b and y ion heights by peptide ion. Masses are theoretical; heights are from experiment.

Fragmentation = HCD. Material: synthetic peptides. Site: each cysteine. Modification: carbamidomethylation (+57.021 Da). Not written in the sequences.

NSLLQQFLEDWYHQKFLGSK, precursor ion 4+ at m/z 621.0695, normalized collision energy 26
147.113: 1 <y1>
202.082: 18 <b2>
291.166: 3 <y3>
315.166: 28 <b3>
404.250: 3 <y4>
428.250: 15 <b4>
472.769: 3 <y8++>
550.947: 9 <y13+++>
554.301: 7 <y9++>
556.309: 8 <b5>
599.970: 3 <y14+++>
642.656: 6 <y15+++>
647.341: 15 <y10++>
684.367: 24 <b6>
685.343: 16 <y16+++>
704.854: 37 <y11++>
723.037: 21 <y17+++>
760.732: 14 <y18+++>
769.375: 100 <y12++>
807.472: 2 <y7>
825.917: 98 <y13++>
831.436: 17 <b7>
899.452: 57 <y14++>
944.531: 7 <y8>
963.481: 30 <y15++>
1027.510: 11 <y16++>

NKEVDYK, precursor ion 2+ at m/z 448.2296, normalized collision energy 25
147.113: 10 <y1>
243.145: 9 <b2>
310.176: 100 <y2>
372.188: 8 <b3>
391.208: 10 <y6++>
425.203: 4 <y3>
471.256: 3 <b4>
524.271: 8 <y4>
586.283: 58 <b5>
653.314: 34 <y5>
749.346: 4 <b6>
781.409: 3 <y6>

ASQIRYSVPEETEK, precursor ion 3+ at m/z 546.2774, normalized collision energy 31
147.113: 4 <y1>
159.076: 8 <b2>
276.155: 2 <y2>
278.664: 2 <b5++>
287.135: 2 <b3>
366.674: 70 <y6++>
377.203: 8 <y3>
403.711: 5 <b7++>
506.246: 9 <y4>
556.320: 7 <b5>
619.307: 5 <y10++>
635.288: 11 <y5>
675.849: 16 <y11++>
719.383: 4 <b6>
732.341: 100 <y6>
739.878: 25 <y12++>
783.394: 18 <y13++>
806.416: 27 <b7>
831.409: 3 <y7>
905.484: 24 <b8>

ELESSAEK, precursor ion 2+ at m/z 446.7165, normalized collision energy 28
147.113: 35 <y1>
243.134: 7 <b2>
276.155: 16 <y2>
325.653: 6 <y6++>
347.193: 16 <y3>
434.225: 41 <y4>
521.257: 100 <y5>
650.299: 93 <y6>

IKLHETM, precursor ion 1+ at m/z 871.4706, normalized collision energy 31
150.058: 4 <y1>
242.186: 6 <b2>
355.270: 9 <b3>
380.149: 4 <y3>
492.329: 47 <b4>
517.208: 100 <y4>
621.372: 58 <b5>
630.292: 44 <y5>
722.420: 31 <b6>
758.387: 12 <y6>